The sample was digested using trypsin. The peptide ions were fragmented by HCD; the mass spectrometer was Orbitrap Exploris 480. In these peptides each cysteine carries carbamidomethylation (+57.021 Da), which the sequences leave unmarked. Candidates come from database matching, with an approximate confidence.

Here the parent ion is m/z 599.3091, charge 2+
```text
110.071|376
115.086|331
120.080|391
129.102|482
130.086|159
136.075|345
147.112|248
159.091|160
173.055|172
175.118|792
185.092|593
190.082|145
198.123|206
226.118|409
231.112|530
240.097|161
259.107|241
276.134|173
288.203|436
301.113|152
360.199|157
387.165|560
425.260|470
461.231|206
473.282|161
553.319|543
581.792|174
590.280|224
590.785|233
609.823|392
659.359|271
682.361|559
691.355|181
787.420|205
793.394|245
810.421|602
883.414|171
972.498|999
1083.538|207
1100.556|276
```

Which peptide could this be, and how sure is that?
PQGQQWLQGR
Probability: 99%

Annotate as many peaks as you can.
159.09 imm. W
175.12 y1
198.12 a2
226.12 b2
360.20 y3
473.28 y4
659.36 y5
787.42 y6
972.50 y8
1083.54 y9-17
1100.56 y9

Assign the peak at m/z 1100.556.
Ion: y9. m/z: 1100.556. Corresponds to the last 9 residues (QGQQWLQGR), charge 1+.